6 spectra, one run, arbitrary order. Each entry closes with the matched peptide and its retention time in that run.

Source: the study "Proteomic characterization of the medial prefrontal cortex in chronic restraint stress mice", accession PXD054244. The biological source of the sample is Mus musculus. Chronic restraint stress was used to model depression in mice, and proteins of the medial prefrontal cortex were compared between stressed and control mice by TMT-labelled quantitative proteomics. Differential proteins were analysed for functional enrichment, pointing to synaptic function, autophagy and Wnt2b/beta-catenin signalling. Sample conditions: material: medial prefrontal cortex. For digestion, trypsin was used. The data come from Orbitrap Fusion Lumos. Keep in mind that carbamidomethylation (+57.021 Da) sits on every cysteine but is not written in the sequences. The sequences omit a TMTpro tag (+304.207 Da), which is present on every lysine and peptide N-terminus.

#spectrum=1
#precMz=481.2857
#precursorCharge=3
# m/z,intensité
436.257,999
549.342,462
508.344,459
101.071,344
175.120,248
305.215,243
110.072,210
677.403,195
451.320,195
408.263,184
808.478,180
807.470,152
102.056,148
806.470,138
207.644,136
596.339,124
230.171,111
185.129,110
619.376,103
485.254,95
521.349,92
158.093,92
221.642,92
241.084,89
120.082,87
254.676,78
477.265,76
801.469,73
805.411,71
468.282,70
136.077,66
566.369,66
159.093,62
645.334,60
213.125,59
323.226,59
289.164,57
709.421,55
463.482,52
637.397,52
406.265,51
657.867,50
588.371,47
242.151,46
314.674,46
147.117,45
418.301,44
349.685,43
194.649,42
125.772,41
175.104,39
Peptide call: MLQQEGK
Confidence in the match: 90%
Ion assignments:
| m/z | ion |
|---|---|
| 101.071 | immonium Q |
| 102.056 | immonium E |
| 242.151 | internal-LQ |
| 254.676 | y(2)++ |
| 305.215 | whole tag |
| 408.263 | a(1)+ |
| 436.257 | b(1)+ |
| 451.320 | y(1)+ |
| 508.344 | y(2)+ |
| 521.349 | a(2)+ |
| 549.342 | b(2)+ |
| 619.376 | y(3)-H2O+ |
| 677.403 | b(3)+ |
RT: 28.9 min

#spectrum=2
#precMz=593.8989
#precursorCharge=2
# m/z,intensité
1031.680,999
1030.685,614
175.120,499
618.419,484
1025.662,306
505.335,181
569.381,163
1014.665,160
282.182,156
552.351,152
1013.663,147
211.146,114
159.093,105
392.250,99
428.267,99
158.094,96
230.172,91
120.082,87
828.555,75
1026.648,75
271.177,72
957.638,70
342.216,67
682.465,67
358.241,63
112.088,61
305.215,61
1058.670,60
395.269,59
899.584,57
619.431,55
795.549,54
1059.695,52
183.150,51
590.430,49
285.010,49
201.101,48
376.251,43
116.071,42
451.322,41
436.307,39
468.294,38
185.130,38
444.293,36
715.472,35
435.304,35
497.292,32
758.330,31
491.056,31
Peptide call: SLLPLALR
Confidence in the match: 99%
Ion assignments:
| m/z | ion |
|---|---|
| 112.088 | immonium R-NH3 |
| 158.094 | y(1)-NH3+ |
| 175.120 | y(1)+ |
| 271.177 | y(2)-NH3+ |
| 282.182 | internal-PLA |
| 305.215 | whole tag |
| 342.216 | y(3)-NH3+ |
| 392.250 | b(1)+ |
| 395.269 | internal-LPLA |
| 505.335 | b(2)+ |
| 552.351 | y(5)-NH3+ |
| 569.381 | y(5)+ |
| 590.430 | a(3)+ |
| 618.419 | b(3)+ |
| 682.465 | y(6)+ |
| 715.472 | b(4)+ |
| 795.549 | y(7)+ |
| 828.555 | b(5)+ |
RT: 47.9 min

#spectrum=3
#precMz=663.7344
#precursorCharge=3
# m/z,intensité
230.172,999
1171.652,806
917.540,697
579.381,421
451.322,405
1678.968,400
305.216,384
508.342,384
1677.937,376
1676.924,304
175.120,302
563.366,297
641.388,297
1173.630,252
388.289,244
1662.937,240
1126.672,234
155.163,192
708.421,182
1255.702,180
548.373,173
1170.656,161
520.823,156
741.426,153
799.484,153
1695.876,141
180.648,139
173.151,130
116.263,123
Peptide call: SKESLQEAGK
Confidence in the match: 99%
Ion assignments:
| m/z | ion |
|---|---|
| 305.216 | whole tag |
| 451.322 | y(1)+ |
| 508.342 | y(2)+ |
| 520.823 | b(4)++ |
| 579.381 | y(3)+ |
| 641.388 | b(6)++ |
| 708.421 | y(4)+ |
| 741.426 | b(8)++ |
| 799.484 | y(9)++ |
RT: 25.0 min

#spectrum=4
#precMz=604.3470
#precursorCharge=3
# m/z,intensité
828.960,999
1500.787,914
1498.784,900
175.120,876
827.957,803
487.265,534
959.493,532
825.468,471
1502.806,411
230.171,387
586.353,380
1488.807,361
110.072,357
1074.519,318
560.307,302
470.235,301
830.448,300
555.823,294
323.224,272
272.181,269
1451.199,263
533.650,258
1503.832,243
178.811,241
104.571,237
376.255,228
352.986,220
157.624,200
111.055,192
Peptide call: KDEELTPSQR
Confidence in the match: 99%
Ion assignments:
| m/z | ion |
|---|---|
| 175.120 | y(1)+ |
| 470.235 | y(4)-NH3+ |
| 487.265 | y(4)+ |
| 555.823 | b(4)++ |
| 830.448 | y(7)+ |
| 959.493 | y(8)+ |
| 1074.519 | y(9)+ |
RT: 22.8 min

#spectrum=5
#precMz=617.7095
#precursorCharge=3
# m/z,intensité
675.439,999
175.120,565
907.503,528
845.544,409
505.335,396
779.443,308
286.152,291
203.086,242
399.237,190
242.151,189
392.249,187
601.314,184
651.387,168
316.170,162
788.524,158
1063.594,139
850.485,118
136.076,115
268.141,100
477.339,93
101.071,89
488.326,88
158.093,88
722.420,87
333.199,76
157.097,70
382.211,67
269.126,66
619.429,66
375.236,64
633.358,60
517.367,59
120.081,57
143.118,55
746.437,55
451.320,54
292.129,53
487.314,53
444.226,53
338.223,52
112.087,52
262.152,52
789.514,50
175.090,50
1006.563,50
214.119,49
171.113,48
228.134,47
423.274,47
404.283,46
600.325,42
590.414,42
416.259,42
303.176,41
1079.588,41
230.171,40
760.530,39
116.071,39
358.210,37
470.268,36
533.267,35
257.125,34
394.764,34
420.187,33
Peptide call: SIIGIGVGAGAYILSR
Confidence in the match: 99%
Ion assignments:
| m/z | ion |
|---|---|
| 112.087 | immonium R-NH3 |
| 136.076 | immonium Y |
| 143.118 | internal-IG-CO |
| 157.097 | internal-GV |
| 158.093 | y(1)-NH3+ |
| 171.113 | internal-IG |
| 175.120 | y(1)+ |
| 214.119 | internal-GVG |
| 228.134 | internal-GIG |
| 257.125 | internal-GAGA |
| 262.152 | y(2)+ |
| 292.129 | internal-GAY |
| 358.210 | y(3)-NH3+ |
| 375.236 | y(3)+ |
| 392.249 | b(1)+ |
| 477.339 | a(2)+ |
| 488.326 | y(4)+ |
| 505.335 | b(2)+ |
| 590.414 | a(3)+ |
| 651.387 | y(5)+ |
| 675.439 | b(4)+ |
| 722.420 | y(6)+ |
| 760.530 | a(5)+ |
| 779.443 | y(7)+ |
| 788.524 | b(5)+ |
| 845.544 | b(6)+ |
| 850.485 | y(8)+ |
| 907.503 | y(9)+ |
| 1006.563 | y(10)+ |
| 1063.594 | y(11)+ |
RT: 57.1 min

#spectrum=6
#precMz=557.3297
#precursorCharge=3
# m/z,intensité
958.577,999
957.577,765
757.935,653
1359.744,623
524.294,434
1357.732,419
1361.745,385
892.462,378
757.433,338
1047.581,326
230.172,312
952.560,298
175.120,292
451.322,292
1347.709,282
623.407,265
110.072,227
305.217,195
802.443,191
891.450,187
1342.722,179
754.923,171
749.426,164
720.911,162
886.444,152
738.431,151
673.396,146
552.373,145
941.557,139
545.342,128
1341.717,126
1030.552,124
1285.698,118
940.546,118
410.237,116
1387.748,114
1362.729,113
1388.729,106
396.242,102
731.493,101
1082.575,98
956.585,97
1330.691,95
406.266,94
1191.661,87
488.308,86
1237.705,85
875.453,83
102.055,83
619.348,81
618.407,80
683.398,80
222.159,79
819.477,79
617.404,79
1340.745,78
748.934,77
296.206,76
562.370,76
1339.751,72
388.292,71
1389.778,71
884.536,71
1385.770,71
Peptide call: TRQELDATK
Confidence in the match: 99%
Ion assignments:
| m/z | ion |
|---|---|
| 102.055 | immonium E |
| 305.217 | whole tag |
| 406.266 | b(1)+ |
| 410.237 | b(4)++ |
| 451.322 | y(1)+ |
| 524.294 | b(6)++ |
| 545.342 | b(2)-NH3+ |
| 552.373 | y(2)+ |
| 562.370 | b(2)+ |
| 623.407 | y(3)+ |
| 673.396 | b(3)-NH3+ |
| 738.431 | y(4)+ |
| 802.443 | b(4)-NH3+ |
| 819.477 | b(4)+ |
| 1030.552 | b(6)-NH3+ |
| 1047.581 | b(6)+ |
RT: 22.2 min